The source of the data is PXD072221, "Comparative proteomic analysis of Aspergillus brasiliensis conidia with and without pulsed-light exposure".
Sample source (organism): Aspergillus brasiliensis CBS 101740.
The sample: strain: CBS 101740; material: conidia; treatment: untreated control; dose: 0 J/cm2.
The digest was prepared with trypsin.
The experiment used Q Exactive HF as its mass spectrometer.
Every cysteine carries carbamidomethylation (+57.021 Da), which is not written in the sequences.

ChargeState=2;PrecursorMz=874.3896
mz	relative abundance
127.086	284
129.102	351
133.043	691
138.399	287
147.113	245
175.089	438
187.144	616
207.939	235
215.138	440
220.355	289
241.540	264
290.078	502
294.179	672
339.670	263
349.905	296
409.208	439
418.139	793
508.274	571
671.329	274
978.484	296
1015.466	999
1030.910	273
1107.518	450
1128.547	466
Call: AMCEQLGSEAYVDFK
Est. probability: 99%
Chemical formula: C75H114N18O26S2
Monoisotopic mass: 1746.7593 Da
Bond coverage: 7 of 14
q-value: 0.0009
Protein: alcohol dehydrogenase (ASPBRDRAFT_58052, A0A1L9UAX2)
Species: Aspergillus brasiliensis
Assignments:
ion	m/z
y9	1015.466
internal-CEQ	418.139
imm C(cam)	133.043
y2	294.179
y4	508.274
y10	1128.547
y3	409.208
a2	175.089
y1-H2O	129.102
y5	671.329
y1	147.113